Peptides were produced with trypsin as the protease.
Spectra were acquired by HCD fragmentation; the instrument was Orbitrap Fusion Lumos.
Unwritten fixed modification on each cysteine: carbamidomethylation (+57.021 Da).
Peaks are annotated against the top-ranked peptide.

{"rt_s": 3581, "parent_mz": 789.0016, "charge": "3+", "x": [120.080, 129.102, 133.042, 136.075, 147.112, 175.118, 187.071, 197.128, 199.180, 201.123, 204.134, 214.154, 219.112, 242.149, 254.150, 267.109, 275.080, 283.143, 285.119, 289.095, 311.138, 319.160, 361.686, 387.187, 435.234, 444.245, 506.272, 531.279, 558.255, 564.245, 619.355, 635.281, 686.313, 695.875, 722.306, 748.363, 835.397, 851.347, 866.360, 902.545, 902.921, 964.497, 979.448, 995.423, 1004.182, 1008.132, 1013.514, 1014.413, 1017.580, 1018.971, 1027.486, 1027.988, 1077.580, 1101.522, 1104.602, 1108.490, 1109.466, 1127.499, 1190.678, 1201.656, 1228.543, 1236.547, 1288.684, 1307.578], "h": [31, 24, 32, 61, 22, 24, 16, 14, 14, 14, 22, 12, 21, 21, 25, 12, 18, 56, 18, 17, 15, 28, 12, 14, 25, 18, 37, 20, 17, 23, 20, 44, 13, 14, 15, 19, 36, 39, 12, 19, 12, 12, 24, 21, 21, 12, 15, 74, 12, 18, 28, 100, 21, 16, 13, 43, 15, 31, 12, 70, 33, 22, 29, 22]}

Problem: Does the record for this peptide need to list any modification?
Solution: None.

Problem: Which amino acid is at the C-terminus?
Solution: Lysine, symbol K.

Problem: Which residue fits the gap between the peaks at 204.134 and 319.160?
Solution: The peaks are 115.026 apart, matching aspartate (D) with residue mass 115.027.

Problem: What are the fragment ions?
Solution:
mz,ion
147.11,y1 +K
204.13,y2 +G
319.16,y3 +D
564.25,y5 +NM
635.28,y6 +A
748.36,y7 +I
835.40,y8 +S
995.42,y9 +C
1109.47,y10 +N
242.15,b2 +QI
129.10,y1-18
558.26,b5-17
214.15,a2
120.08,immonium F
133.04,immonium C(cam)
136.08,immonium Y

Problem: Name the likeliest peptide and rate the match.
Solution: QIGEFYGATECNCSIANMDGK, very high

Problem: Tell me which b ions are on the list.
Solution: b2.

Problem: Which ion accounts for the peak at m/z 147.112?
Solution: At m/z 147.112 the ion is y1, which denotes the last residue (K), charge 1+.

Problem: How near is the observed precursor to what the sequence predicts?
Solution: The theoretical m/z is 789.0013, which gives an error of +0.4 ppm.